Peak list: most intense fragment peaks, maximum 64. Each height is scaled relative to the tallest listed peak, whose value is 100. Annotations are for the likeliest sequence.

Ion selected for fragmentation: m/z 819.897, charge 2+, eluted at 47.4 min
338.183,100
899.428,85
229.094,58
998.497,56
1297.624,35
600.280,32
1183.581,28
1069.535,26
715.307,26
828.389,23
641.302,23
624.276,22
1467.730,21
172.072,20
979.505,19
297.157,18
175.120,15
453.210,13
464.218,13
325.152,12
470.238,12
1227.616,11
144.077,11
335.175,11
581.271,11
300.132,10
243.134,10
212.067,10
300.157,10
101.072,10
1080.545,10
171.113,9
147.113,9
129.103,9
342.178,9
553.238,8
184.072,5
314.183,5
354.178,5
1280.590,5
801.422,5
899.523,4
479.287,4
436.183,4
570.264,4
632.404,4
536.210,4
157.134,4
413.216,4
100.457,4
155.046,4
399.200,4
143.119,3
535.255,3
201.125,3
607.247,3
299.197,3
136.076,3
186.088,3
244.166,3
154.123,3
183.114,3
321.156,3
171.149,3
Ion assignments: 101.07 -> imm(Q) | 136.08 -> imm(Y) | 143.12 -> internal GL-CO | 144.08 -> a1 | 171.11 -> internal GL | 172.07 -> b1 | 175.12 -> y1 | 186.09 -> internal NA | 212.07 -> b2-NH3 | 229.09 -> b2 | 300.13 -> internal NNA | 300.16 -> internal ALD | 314.18 -> a3 | 321.16 -> y2-NH3 | 325.15 -> b3-NH3 | 338.18 -> y2 | 342.18 -> b3 | 399.20 -> internal GLNN | 413.22 -> internal LNNA | 436.18 -> y3-NH3 | 453.21 -> y3 | 553.24 -> b5-NH3 | 570.26 -> b5 | 600.28 -> y4 | 624.28 -> b6-NH3 | 641.30 -> b6 | 715.31 -> y5 | 828.39 -> y6 | 899.43 -> y7 | 998.50 -> y8 | 1069.54 -> y9 | 1183.58 -> y10 | 1280.59 -> y11-NH3 | 1297.62 -> y11 | 1467.73 -> y13
Best candidate: [+43.0058]-QGLNNAVALDFDYR (probable, 85%)
Modifications: carbamylation on the N-terminus
Molecular formula: C71H107N21O24
Backbone bonds with an ion: 13 of 13
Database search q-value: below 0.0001
Source protein: Prolow-density lipoprotein receptor-related protein 1 (Lrp1, Q91ZX7)
Protein positions: 3055-3068

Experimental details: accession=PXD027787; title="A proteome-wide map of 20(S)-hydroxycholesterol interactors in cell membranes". Derived from Mus musculus. Conditions of this sample: strain: NIH3T3; material: cell lysate; extract: biotinylated 20(S)-hydroxycholesterol probe pulldown. The protease used was trypsin. Fragmented by HCD.